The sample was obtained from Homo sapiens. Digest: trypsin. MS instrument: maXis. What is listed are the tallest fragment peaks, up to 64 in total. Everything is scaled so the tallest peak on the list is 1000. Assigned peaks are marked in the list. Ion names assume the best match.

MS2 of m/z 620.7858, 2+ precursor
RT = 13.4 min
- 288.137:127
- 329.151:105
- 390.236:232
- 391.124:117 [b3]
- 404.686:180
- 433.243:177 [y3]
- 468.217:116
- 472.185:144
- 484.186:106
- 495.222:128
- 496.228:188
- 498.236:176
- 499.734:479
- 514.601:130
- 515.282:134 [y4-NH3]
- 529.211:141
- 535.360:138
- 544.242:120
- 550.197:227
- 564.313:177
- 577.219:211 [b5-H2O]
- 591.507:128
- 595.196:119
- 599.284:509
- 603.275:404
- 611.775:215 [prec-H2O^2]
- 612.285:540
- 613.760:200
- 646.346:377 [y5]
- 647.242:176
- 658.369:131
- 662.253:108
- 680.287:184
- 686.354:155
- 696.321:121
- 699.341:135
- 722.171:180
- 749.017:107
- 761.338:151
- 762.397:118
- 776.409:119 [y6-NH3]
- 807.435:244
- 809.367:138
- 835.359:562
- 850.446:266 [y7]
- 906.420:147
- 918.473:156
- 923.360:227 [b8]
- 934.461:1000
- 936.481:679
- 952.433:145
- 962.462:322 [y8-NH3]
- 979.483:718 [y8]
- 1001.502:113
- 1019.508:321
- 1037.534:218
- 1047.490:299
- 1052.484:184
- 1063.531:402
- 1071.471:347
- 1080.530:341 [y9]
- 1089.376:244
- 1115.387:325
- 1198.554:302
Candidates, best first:
  C(+57.02)TEGFNVDK(+43.01)K (confidence 70%)
  C(+57.02)TEGFNVDKK(+43.01) (confidence 20%)